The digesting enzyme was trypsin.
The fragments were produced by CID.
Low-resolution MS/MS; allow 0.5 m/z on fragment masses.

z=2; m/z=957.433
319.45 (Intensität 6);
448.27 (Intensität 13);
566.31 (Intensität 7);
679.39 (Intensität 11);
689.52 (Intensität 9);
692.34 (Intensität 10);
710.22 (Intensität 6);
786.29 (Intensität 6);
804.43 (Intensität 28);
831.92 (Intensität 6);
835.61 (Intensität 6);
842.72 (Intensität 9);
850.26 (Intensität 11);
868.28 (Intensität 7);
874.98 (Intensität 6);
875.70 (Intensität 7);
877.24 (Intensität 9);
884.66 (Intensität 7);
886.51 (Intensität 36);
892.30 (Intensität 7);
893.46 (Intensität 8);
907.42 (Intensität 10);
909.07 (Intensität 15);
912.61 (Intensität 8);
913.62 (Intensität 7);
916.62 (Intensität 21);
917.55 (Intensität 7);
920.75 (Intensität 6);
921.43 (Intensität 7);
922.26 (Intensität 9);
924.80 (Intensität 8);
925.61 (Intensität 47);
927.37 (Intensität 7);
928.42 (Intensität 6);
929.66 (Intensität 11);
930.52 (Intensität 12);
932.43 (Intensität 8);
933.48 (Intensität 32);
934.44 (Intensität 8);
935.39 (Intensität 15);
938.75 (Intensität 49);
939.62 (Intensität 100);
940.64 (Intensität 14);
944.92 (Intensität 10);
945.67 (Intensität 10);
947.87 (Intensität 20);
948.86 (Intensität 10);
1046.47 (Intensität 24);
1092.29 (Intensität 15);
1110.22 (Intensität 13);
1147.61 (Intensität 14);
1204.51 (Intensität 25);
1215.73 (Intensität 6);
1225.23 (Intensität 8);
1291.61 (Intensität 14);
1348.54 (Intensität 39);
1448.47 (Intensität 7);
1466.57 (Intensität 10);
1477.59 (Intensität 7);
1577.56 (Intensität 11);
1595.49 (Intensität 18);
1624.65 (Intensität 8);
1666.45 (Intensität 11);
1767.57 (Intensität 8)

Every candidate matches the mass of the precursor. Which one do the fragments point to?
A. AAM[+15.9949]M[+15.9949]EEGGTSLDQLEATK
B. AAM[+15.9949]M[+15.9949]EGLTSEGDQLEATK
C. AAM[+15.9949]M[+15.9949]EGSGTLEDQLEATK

Choice C (AAM[+15.9949]M[+15.9949]EGSGTLEDQLEATK).

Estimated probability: 99%
Fragment assignments:
  448.27 y4+
  566.31 b5+
  689.52 y6+
  692.34 b7-H2O+
  710.22 b7+
  786.29 y7-H2O+
  804.43 y7+
  850.26 b9-H2O+
  868.28 b9+
  886.51 y16++
  922.26 y17++
  933.48 y8+
  934.44 y8+ 13C
  1046.47 y9+
  1092.29 b11-H2O+
  1110.22 b11+
  1147.61 y10+
  1204.51 y11+
  1225.23 b12+
  1291.61 y12+
  1348.54 y13+
  1448.47 b14-H2O+
  1466.57 b14+
  1477.59 y14+
  1577.56 b15-H2O+
  1595.49 b15+
  1624.65 y15+
  1666.45 b16+
  1767.57 b17+